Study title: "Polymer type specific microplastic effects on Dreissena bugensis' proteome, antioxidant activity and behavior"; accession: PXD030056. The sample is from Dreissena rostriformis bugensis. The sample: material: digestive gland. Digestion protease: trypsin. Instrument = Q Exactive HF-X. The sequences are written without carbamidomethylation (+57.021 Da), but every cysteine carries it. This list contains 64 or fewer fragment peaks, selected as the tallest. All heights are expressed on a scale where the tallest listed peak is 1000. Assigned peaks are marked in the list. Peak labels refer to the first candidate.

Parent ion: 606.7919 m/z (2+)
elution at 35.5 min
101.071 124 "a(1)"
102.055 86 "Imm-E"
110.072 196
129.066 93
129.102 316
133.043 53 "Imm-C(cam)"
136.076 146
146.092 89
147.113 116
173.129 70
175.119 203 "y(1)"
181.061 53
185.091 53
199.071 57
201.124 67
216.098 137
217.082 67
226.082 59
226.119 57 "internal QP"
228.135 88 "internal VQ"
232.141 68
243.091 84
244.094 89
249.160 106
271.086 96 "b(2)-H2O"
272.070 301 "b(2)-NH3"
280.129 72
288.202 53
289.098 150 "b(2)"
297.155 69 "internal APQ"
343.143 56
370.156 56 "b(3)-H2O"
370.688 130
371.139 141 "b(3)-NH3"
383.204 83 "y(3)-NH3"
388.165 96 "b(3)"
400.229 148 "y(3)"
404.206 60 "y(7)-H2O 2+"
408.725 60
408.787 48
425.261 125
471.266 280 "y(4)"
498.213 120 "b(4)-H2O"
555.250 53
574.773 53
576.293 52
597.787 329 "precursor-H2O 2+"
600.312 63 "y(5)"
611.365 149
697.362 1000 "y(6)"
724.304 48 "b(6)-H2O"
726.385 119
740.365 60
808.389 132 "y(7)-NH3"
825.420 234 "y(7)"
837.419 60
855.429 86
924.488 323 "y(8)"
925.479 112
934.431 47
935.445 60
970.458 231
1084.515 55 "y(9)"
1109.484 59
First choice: QCVQPEAPQR
How sure: 99%
Modifications: only the fixed ones
Elemental formula: C49H81N17O17S
Theoretical neutral mass: 1211.5717 Da
Share of listed intensity explained: 55%
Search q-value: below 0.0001
Order taken from the database: P8-Q9